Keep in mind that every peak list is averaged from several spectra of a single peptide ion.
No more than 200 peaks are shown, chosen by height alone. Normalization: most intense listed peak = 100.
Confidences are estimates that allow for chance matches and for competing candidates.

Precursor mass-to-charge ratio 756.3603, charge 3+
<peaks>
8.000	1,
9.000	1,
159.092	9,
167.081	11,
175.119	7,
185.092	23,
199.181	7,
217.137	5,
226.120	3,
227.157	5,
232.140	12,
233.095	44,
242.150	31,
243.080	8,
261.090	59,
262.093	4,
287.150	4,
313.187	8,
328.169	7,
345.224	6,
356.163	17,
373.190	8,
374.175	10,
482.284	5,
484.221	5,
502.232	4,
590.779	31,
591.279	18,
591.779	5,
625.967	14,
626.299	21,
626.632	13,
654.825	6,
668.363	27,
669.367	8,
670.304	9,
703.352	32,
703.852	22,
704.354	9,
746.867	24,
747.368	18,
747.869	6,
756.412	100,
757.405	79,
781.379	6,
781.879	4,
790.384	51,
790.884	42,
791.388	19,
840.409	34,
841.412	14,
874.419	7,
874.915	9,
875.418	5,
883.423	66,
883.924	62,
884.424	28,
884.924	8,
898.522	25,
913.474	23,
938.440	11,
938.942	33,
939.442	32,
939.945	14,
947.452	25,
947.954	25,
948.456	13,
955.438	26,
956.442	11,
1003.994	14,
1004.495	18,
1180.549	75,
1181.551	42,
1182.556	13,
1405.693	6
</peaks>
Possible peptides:
* EMIQWSSPKPQN(+0.98)GDWHIGR (0.99)
Theoretical neutral mass: 2266.0589 Da
Intensity explained: 79%
Bonds covered: 15 of 18
Protein: Probable hypoxanthine oxidase XdhD (xdhD, Q46814)
Position in protein: 630-648
Species: Escherichia coli
Residues the ladder does not order: E1-M2, P10-Q11, G13-D14
Explained peaks: 175.119 y1, 232.140 y2, 345.224 y3, 482.284 y4, 668.363 y5, 840.409 y7, 955.438 y8, 1180.549 y10, 590.779 y10^2, 654.825 y11^2, 1405.693 y12, 703.352 y12^2, 746.867 y13^2, 790.384 y14^2, 883.423 y15^2, 947.452 y16^2, 1003.994 y17^2, 261.090 b2, 374.175 b3, 502.232 b4, 781.379 y14-18^2, 874.419 y15-18^2, 874.915 y15-17^2, 938.942 y16-17^2, 243.080 b2-18, 356.163 b3-18, 484.221 b4-18, 670.304 b5-18, 233.095 a2, 167.081 int. SP-18, 185.092 int. SP, 226.120 int. PQ, 242.150 int. IQ, 313.187 int. SPK, 373.190 int. MIQ, 159.092 imm. W, 262.093 b2 iso1, 591.279 y10^2 iso1, 591.779 y10^2 iso2, 669.367 y5 iso1, 703.852 y12^2 iso1, 704.354 y12^2 iso2, 747.368 y13^2 iso1, 747.869 y13^2 iso2, 781.879 y14-18^2 iso1, 790.884 y14^2 iso1, 791.388 y14^2 iso2, 841.412 y7 iso1, 875.418 y15-17^2 iso1, 883.924 y15^2 iso1, 884.424 y15^2 iso2, 884.924 y15^2 iso3, 939.442 y16-17^2 iso1, 939.945 y16-17^2 iso2, 947.954 y16^2 iso1, 948.456 y16^2 iso2, 956.442 y8 iso1, 1004.495 y17^2 iso1, 1181.551 y10 iso1, 1182.556 y10 iso2

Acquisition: Taxonomy: Escherichia coli. Fragmentation: HCD.